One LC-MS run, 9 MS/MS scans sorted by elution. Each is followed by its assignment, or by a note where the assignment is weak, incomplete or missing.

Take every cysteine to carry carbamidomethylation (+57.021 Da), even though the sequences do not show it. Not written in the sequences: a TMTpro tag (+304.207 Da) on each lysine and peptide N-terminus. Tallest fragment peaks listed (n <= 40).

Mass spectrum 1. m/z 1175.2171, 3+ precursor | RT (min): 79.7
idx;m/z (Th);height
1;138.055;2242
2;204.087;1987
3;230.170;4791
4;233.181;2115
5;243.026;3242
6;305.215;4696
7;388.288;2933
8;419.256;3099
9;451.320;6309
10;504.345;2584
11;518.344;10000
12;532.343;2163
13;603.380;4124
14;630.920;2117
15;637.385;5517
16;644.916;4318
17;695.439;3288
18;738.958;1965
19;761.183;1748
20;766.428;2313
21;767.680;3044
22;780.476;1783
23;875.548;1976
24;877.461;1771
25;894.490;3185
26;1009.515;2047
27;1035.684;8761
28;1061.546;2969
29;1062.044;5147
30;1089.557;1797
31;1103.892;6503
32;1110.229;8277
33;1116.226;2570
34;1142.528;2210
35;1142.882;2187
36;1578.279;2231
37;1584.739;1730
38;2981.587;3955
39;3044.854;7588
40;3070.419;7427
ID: NLAKPGVTST[Phospho]SDS[Phospho]EDEDDQEGEK
Estimated probability: 45%
Could also be: NLAKPGVTST[Phospho]S[Phospho]DSEDEDDQEGEK [35%]; NLAKPGVTSTS[Phospho]DS[Phospho]EDEDDQEGEK [5%]; NLAKPGVTS[Phospho]TSDS[Phospho]EDEDDQEGEK [5%]
Localization is not certain.
Species: Mus musculus
Labelled peaks under the best match: 305.215 = intact tag, 419.256 = b1, 451.320 = y1, 504.345 = a2, 518.344 = b4(2+), 532.343 = b2, 603.380 = b3, 637.385 = y3, 644.916 = b7(2+), 695.439 = b8(2+), 738.958 = b9(2+), 766.428 = y4, 780.476 = b10-98(2+), 877.461 = y5-17, 894.490 = y5, 1009.515 = y6, 1035.684 = b4

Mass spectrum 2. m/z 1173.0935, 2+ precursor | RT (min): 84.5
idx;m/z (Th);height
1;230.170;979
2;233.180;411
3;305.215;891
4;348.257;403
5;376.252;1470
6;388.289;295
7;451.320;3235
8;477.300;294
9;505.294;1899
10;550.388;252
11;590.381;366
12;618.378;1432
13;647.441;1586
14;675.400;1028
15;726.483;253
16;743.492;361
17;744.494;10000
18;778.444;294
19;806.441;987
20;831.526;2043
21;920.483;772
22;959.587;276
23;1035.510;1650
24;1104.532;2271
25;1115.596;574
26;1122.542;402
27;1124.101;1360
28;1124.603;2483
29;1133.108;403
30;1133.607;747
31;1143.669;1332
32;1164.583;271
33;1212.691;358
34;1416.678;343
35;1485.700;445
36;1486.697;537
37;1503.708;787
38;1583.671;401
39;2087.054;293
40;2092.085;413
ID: AELGMNDS[Phospho]PSQSPPVK
Estimated probability: 90%
Could also be: AELGMNDSPS[Phospho]QSPPVK [10%]
Localization is not certain.
Molecular formula: C85[13C]14H164N21[15N]4O35PS | Precursor error: +4.0 ppm
Labelled peaks under the best match: 305.215 = intact tag, 348.257 = a1, 376.252 = b1, 451.320 = y1, 477.300 = a2, 505.294 = b2, 550.388 = y2, 590.381 = a3, 618.378 = b3, 647.441 = y3, 675.400 = b4, 726.483 = y4-18, 744.494 = y4, 778.444 = a5, 806.441 = b5, 831.526 = y5, 920.483 = b6, 959.587 = y6, 1035.510 = b7, 1104.532 = b8-98, 1124.101 = parent-98(2+), 1124.603 = parent-98(2+)+i, 1143.669 = y8, 1164.583 = parent-17(2+), 1212.691 = y9-98, 1416.678 = b11-98, 1503.708 = b12-98, 1583.671 = b12-18

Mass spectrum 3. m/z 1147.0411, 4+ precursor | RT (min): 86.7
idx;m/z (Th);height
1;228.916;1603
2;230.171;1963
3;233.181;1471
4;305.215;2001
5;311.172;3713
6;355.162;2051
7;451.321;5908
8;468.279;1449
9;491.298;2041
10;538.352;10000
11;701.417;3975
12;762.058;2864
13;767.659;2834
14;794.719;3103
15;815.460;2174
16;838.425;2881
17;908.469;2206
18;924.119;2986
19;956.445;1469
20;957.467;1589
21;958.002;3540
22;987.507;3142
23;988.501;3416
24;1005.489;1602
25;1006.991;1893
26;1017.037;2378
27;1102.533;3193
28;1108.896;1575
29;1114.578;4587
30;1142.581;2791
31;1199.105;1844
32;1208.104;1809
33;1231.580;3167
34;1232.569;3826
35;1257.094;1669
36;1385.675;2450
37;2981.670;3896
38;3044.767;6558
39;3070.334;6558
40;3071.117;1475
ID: YVS[Phospho]SDGTEKEEVTMQGM[Oxidation]PQEPVNIEDGDNYSK
Estimated probability: 40%
Could also be: YVS[Phospho]SDGTEKEEVTM[Oxidation]QGMPQEPVNIEDGDNYSK [30%]; YVSS[Phospho]DGTEKEEVTM[Oxidation]QGMPQEPVNIEDGDNYSK [20%]
Localization is not certain.
Species: Mus musculus
Labelled peaks under the best match: 305.215 = intact tag, 311.172 = PVN internal, 355.162 = PQE internal, 451.321 = y1, 468.279 = b1, 538.352 = y2, 701.417 = y3, 815.460 = y4, 838.425 = b5-98, 908.469 = b11-98(2+), 958.002 = b12-98(2+), 987.507 = y6, 1006.991 = b12(2+), 1102.533 = y7, 1231.580 = y8

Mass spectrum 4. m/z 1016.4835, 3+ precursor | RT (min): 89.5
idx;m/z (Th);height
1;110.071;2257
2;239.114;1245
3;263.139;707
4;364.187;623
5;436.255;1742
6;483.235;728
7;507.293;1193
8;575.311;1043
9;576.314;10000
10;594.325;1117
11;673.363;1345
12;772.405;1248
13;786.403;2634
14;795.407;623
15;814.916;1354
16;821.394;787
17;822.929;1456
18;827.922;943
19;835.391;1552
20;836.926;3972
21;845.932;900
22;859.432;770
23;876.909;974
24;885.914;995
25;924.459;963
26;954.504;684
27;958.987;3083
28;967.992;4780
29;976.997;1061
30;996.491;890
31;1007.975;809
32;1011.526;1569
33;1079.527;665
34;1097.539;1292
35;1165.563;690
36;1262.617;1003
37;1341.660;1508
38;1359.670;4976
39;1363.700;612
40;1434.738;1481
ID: unassigned

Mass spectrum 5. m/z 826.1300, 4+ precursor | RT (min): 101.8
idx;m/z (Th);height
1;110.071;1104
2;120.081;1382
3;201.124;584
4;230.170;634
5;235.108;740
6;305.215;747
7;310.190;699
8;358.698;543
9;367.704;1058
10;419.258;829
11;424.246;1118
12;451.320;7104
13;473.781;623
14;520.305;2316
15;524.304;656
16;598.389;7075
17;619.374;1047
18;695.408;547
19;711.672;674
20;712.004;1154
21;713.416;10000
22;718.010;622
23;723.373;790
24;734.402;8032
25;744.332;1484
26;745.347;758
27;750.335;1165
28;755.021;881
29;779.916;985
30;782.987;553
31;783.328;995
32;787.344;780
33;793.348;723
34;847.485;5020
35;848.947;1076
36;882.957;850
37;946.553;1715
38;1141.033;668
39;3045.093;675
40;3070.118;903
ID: NTVDLVTTCHIHS[Phospho]SS[Phospho]DDEIDFK
Estimated probability: 50%
Could also be: NTVDLVTTCHIHS[Phospho]S[Phospho]SDDEIDFK [40%]; NTVDLVTTCHIHSS[Phospho]S[Phospho]DDEIDFK [5%]
Localization is not certain.
Labelled peaks under the best match: 110.071 = imm H, 120.081 = imm F, 201.124 = TV internal, 305.215 = intact tag, 419.258 = b1, 451.320 = y1, 520.305 = b2, 598.389 = y2, 619.374 = b3, 695.408 = y3-18, 713.416 = y3, 723.373 = b10(2+), 734.402 = b4, 779.916 = b11(2+), 782.987 = b17(3+), 783.328 = b17(3+)+i, 847.485 = b5, 882.957 = b13-98(2+), 946.553 = b6

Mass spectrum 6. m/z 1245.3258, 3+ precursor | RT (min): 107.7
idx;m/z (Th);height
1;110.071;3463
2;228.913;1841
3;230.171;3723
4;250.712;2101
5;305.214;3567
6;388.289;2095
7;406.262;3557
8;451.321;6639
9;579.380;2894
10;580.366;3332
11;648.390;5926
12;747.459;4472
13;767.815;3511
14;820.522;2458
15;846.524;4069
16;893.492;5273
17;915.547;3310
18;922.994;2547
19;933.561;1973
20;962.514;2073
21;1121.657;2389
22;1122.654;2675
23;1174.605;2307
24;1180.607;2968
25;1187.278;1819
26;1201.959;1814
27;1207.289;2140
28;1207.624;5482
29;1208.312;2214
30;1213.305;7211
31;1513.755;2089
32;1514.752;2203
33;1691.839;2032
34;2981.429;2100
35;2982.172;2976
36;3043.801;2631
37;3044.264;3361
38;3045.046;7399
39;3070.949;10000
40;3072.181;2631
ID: QGS[Phospho]LHVGDEILEINGTNVTNHSVDQLQK
Estimated probability: 60%
Labelled peaks: 110.071 = imm H, 305.214 = intact tag, 451.321 = y1, 579.380 = y2, 820.522 = y4, 922.994 = y14(2+), 1121.657 = y7, 1122.654 = y7+i

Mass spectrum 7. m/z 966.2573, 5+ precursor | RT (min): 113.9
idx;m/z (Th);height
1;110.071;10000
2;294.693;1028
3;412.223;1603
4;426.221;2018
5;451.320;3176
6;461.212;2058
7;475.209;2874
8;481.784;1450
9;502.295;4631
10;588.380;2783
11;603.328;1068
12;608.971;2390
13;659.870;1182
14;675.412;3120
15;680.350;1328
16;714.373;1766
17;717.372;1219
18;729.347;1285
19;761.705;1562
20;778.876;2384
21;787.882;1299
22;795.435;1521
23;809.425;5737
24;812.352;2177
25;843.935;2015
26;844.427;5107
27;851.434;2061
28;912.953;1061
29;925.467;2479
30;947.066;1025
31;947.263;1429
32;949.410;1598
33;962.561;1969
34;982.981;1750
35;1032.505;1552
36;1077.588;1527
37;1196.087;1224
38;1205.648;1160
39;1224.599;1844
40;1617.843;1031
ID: QS[Phospho]PDHPTLGASVLHITENGPTEVDYS[Phospho]PSDIQDSSLSHK
Estimated probability: 98%
Molecular formula: C189[13C]14H320N50[15N]4O77P2 | Precursor error: -2.3 ppm | Species: Mus musculus
Labelled peaks: 110.071 = imm H, 294.693 = y2(2+), 426.221 = b5-98(2+), 451.320 = y1, 475.209 = b5(2+), 481.784 = y6(2+), 502.295 = b2-98, 588.380 = y2, 603.328 = y8(2+), 608.971 = b14(3+), 659.870 = y9(2+), 675.412 = y3, 680.350 = b16(3+), 714.373 = b4-98, 729.347 = b11-18(2+), 778.876 = b12-18(2+), 787.882 = b12(2+), 795.435 = b13-98(2+), 809.425 = y12(2+), 812.352 = b4, 843.935 = y13-98(2+), 844.427 = b13(2+), 851.434 = b5-98, 912.953 = b14(2+), 925.467 = y14-98(2+), 949.410 = b5, 962.561 = y6, 982.981 = y15-98(2+), 1077.588 = y7, 1196.087 = y19-98(2+), 1205.648 = y8, 1224.599 = y20-98(2+), 1617.843 = y12

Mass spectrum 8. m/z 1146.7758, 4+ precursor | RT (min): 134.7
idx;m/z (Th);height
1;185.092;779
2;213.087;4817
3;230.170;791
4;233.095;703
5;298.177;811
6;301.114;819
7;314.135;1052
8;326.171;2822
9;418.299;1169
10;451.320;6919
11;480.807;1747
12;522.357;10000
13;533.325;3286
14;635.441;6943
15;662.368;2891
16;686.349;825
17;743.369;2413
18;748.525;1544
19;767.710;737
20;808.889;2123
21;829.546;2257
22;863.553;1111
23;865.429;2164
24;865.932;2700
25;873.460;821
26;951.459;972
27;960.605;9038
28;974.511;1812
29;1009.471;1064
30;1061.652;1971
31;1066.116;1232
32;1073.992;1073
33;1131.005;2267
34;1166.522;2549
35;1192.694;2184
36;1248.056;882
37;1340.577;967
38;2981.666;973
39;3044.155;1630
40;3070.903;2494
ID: IDEPNTPYHNMIGDDEDAYSDS[Phospho]EGNEVMTPDILAK
Estimated probability: 60%
Could also be: IDEPNTPYHNMIGDDEDAYS[Phospho]DSEGNEVMTPDILAK [35%]
Localization is not certain.
Labelled peaks under the best match: 185.092 = PD-28 internal, 213.087 = PD internal, 233.095 = MT internal, 301.114 = EGN internal, 314.135 = TPD internal, 326.171 = PDI internal, 418.299 = b1, 451.320 = y1, 480.807 = y6(2+), 522.357 = y2, 533.325 = b2, 635.441 = y3, 662.368 = b3, 686.349 = b9(2+), 743.369 = b10(2+), 748.525 = y4, 808.889 = b11(2+), 863.553 = y5, 865.429 = b12(2+), 865.932 = b12(2+)+i, 873.460 = b5, 951.459 = b14(2+), 960.605 = y6, 974.511 = b6, 1061.652 = y7, 1131.005 = b17(2+), 1166.522 = b18(2+), 1192.694 = y8, 1248.056 = b19(2+), 1340.577 = b21-17(2+)

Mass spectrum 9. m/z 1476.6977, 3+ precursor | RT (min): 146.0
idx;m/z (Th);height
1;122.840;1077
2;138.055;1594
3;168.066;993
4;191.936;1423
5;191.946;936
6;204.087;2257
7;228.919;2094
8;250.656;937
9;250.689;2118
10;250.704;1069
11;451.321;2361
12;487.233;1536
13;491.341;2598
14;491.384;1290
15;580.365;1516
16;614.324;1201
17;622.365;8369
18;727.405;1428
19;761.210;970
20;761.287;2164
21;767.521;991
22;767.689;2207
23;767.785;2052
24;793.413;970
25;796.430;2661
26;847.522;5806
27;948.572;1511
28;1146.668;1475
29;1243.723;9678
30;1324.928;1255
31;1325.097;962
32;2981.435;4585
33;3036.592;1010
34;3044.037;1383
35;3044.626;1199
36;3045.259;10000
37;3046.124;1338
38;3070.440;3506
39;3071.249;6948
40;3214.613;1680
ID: GHDLS[Phospho]PLAS[Phospho]DILTNTSGSM[Oxidation]DEGDDYLPPTTPAVEK
Estimated probability: 35%
Could also be: GHDLS[Phospho]PLASDILTNTS[Phospho]GSM[Oxidation]DEGDDYLPPTTPAVEK [15%]; GHDLS[Phospho]PLASDILTNTSGS[Phospho]M[Oxidation]DEGDDYLPPTTPAVEK [15%]; GHDLS[Phospho]PLASDILTNT[Phospho]SGSM[Oxidation]DEGDDYLPPTTPAVEK [5%]
Localization is not certain.
Labelled peaks under the best match: 451.321 = y1, 487.233 = b6-18(2+), 580.365 = y2, 614.324 = b3, 622.365 = y9(2+), 727.405 = b4, 796.430 = b5-98, 847.522 = y5, 948.572 = y6, 1146.668 = y8, 1243.723 = y9

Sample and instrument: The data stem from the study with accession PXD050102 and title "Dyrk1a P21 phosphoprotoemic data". Origin (species): Mus musculus. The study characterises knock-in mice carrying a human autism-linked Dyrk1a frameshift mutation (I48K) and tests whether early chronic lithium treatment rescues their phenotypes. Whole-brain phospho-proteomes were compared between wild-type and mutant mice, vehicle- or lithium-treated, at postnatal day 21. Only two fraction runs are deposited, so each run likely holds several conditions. Conditions of this sample: material: whole brain; time: postnatal day 21; extract: phosphopeptide immunoaffinity enrichment. Digestion: trypsin. Acquisition: HCD on Orbitrap Fusion.